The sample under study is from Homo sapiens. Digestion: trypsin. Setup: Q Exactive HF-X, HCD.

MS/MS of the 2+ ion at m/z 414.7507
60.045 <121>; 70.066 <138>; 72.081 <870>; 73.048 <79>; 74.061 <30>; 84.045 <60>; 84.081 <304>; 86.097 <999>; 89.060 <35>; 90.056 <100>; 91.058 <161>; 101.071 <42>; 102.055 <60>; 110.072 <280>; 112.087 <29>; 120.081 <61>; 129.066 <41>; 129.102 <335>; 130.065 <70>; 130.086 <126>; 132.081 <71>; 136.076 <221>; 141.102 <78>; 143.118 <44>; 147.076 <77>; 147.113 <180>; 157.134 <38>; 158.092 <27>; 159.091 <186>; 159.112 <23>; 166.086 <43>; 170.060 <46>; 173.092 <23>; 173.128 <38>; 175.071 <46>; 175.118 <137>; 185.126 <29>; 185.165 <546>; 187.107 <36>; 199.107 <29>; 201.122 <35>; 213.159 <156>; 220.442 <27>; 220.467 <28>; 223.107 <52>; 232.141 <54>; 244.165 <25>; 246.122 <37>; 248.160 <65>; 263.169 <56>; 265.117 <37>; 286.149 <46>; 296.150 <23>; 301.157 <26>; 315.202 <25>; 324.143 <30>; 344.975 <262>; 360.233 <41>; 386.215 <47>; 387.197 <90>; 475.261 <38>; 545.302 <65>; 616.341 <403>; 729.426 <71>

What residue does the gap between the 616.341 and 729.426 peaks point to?
Here the gap is 113.085, a match for leucine or isoleucine (L/I) with its residue mass of 113.084.

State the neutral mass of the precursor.
827.487 Da, from (m/z − 1.00728) × 2.

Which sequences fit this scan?
VLAEQLR - 90%

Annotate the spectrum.
y1+ = 175.118, y4+ = 545.302, y5+ = 616.341, y6+ = 729.426, b2+ = 213.159, y1-NH3+ = 158.092, a2+ = 185.165, LA-CO internal = 157.134, LA internal = 185.126, immonium V = 72.081, immonium E-H2O = 84.045, immonium L/I = 86.097, immonium Q = 101.071, immonium E = 102.055, immonium R-NH3 = 112.087

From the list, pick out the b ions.
b2.

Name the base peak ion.
m/z 86.097 is due to immonium L/I, that is, the immonium ion of leucine or isoleucine.

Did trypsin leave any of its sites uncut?
Zero.

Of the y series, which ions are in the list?
y1, y4, y5 and y6.